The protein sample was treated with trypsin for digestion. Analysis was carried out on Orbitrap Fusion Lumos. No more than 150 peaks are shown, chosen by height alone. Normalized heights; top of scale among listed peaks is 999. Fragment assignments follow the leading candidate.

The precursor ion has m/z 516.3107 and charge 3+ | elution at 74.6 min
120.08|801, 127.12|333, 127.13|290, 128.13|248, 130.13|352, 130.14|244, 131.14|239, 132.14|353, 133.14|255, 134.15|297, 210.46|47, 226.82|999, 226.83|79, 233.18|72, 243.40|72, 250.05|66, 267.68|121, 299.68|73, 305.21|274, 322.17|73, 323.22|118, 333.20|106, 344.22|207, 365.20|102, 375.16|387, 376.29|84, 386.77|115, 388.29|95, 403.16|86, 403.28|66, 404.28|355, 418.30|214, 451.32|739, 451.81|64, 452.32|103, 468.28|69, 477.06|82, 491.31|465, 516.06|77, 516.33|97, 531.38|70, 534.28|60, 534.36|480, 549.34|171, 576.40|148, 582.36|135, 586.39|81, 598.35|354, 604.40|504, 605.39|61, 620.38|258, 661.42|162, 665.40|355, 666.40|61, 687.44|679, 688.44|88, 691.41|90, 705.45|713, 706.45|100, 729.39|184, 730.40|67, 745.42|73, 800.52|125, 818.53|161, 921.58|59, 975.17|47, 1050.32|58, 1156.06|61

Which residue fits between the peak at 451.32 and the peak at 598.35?
The difference is 147.03, which corresponds to methionine (M) with oxidation, residue mass 147.04.

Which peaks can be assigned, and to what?
451.32 (y1 +K(tmtpro)), 598.35 (y2 +M(ox)), 299.68 (y2++), 729.39 (y3 +M), 365.20 (y3++), 404.28 (b1 +(tmtpro)-V), 491.31 (b2 +S), 604.40 (b3 +L), 705.45 (b4 +T), 818.53 (b5 +L), 534.36 (y2-CH4SO), 267.68 (y2-CH4SO++), 665.40 (y3-CH4SO), 333.20 (y3-CH4SO++), 586.39 (b3-H2O), 687.44 (b4-H2O), 800.52 (b5-H2O), 376.29 (a1), 576.40 (a3), 305.21 (whole tag), 127.12 (reporter), 127.13 (reporter), 128.13 (reporter), 130.13 (reporter), 130.14 (reporter), 131.14 (reporter), 132.14 (reporter), 133.14 (reporter), 134.15 (reporter), 452.32 (y1 iso1), 666.40 (y3-CH4SO iso1), 688.44 (b4-H2O iso1), 706.45 (b4 iso1), 730.40 (y3 iso1)

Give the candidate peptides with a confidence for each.
(tmtpro)-VSLTLMM(ox)K(tmtpro), 85% / (tmtpro)-VSLTLM(ox)MK(tmtpro), 15%

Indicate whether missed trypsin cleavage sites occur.
None present.

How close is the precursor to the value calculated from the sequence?
Calculation gives m/z 516.3113, hence an error of -1.1 ppm.